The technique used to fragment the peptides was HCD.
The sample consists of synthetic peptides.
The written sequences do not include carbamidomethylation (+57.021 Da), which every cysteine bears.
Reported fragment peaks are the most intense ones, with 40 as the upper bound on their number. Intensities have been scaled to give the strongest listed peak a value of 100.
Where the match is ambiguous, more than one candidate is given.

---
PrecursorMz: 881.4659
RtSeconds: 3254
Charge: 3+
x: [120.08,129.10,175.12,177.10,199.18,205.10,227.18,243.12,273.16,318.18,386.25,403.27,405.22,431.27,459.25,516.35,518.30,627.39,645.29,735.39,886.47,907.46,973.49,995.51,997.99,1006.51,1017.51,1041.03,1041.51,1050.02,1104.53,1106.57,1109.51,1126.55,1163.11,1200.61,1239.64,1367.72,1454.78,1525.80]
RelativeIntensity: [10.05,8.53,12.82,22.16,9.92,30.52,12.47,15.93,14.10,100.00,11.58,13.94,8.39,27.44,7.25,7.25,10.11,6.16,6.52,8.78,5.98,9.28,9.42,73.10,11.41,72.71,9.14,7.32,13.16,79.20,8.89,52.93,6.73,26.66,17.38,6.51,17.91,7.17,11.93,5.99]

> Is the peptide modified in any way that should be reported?
No modifications to list.

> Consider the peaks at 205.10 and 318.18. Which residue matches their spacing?
The separation is 113.08, consistent with leucine or isoleucine (L/I) at residue mass 113.08.

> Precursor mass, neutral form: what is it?
Computed: 2641.376 Da. Method: (m/z − 1.00728) × 3.

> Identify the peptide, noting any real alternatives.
{"GFLLLSPTSSNASKLMPYYLFHR": 0.99}

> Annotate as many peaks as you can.
imm(F) at 120.08, y1 at 175.12, a2 at 177.10, int LL-28 at 199.18, b2 at 205.10, int LL at 227.18, b3 at 318.18, a4 at 403.27, b4 at 431.27, y3 at 459.25, y15^2 at 907.46, y7 at 995.51, y17-17^2 at 997.99, y17^2 at 1006.51, y18-18^2 at 1041.03, y18-17^2 at 1041.51, y18^2 at 1050.02, y19^2 at 1106.57, y8-17 at 1109.51, y8 at 1126.55, y20^2 at 1163.11, y9 at 1239.64, y10 at 1367.72, y12 at 1525.80

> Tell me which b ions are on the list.
b2, b3 and b4.

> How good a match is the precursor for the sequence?
The error is +1.2 ppm, given a calculated m/z of 881.4648.

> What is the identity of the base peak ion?
The m/z 318.18 peak is b3, meaning the first 3 residues (GFL), charge 1+.

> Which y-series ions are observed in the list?
y1, y3, y7, y8, y9, y10, y12, y15, y17, y18, y19 and y20.